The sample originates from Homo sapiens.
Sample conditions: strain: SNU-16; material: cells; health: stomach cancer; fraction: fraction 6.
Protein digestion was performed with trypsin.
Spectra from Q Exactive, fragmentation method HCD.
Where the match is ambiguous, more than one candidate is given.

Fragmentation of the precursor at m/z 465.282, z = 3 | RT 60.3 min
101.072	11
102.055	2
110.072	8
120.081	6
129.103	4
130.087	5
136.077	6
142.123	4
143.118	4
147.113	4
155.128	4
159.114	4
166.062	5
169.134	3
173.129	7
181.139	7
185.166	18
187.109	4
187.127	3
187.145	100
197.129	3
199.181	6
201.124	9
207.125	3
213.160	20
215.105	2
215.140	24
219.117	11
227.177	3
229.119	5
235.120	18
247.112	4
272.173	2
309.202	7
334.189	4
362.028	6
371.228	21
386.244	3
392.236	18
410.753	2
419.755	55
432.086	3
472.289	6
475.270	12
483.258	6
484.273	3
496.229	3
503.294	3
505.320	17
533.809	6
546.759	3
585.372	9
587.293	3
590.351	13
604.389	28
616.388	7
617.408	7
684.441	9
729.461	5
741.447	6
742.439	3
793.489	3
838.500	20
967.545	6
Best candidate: TLIVEPHVIPNR(+6.02) - 99%
PTMs: a heavy SILAC label on R12
Formula: C57[13C]6H106N18O17
Calculated monoisotopic mass: 1392.8185 Da
Bond coverage: 9 of 11
From protein: RNA helicase aquarius (AQR, O60306)
Species: Homo sapiens
Stretches of unproven order: T1-L2, P10-N11
Labelled peaks:
m/z 181.139: y1
m/z 392.236: y3
m/z 505.320: y4
m/z 604.389: y5
m/z 741.447: y6
m/z 371.228: y6 2+
m/z 838.500: y7
m/z 419.755: y7 2+
m/z 967.545: y8
m/z 484.273: y8 2+
m/z 533.809: y9 2+
m/z 590.351: y10 2+
m/z 215.140: b2
m/z 475.270: y8-H2O 2+
m/z 197.129: b2-H2O
m/z 187.145: a2
m/z 185.166: internal IV-CO
m/z 199.181: internal LI-CO
m/z 201.124: internal VE-CO
m/z 207.125: internal PH-CO
m/z 213.160: internal IV
m/z 227.177: internal LI
m/z 229.119: internal VE
m/z 235.120: internal PH
m/z 334.189: internal PHV
m/z 102.055: immonium E
m/z 110.072: immonium H